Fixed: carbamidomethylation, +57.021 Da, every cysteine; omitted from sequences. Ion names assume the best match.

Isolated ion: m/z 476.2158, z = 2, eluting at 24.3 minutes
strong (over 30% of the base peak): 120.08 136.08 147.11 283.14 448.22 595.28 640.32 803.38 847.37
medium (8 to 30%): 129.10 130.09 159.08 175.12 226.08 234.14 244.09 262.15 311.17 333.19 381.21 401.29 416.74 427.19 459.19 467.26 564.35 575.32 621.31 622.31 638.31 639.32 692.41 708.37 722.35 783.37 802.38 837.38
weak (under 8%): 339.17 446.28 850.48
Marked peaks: y1 (147.11), y2 (333.19), y3 (446.28), y4 (575.32), y5 (722.35), y6 (837.38), y1-H2O (129.10), y1-NH3 (130.09)
Matches:
* NDM(ox)ELWK: confident, 99%
Elemental formula: C41H62N10O14S | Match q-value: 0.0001 | From protein: Sterol 26-hydroxylase, mitochondrial (CYP27A1, Q02318) | Position in protein: 128-134 | Protein's organism: Homo sapiens

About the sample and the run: The sample comes from Homo sapiens. Sample conditions: material: PBMC-derived macrophages; treatment: untreated; time: 48 h; medium: RPMI-1640 with 5% human serum and M-CSF. Digestion: trypsin. Measured on Orbitrap Exploris 480 (HCD).